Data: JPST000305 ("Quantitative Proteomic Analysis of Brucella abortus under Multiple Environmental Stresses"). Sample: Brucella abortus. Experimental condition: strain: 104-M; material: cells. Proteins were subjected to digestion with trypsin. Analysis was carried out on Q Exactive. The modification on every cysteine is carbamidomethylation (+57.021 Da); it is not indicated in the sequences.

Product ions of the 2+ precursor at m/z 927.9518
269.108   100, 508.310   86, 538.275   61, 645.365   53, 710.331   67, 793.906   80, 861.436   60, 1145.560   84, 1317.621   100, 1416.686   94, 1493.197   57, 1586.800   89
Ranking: {"HMGLVGDHFTDAATLNR": "90%"}
Calculated mass: 1853.8843 Da; Precursor mass error: +2.6 ppm; Explained intensity: 85%; Protein: Amidophosphoribosyltransferase (purF, Q57ES1); Species: Brucella abortus; Precursor neutral mass: 1853.889 Da; Residues whose order the peaks leave open: H1-M2, G3-L4, G6-D7, H8-F9, T10-D11, A12-R17
Assignments:
- 269.11: b2
- 538.28: b5
- 645.37: y6
- 710.33: b7
- 793.91: y15++
- 861.44: y8
- 1145.56: y10
- 1317.62: y12
- 1416.69: y13
- 1586.80: y15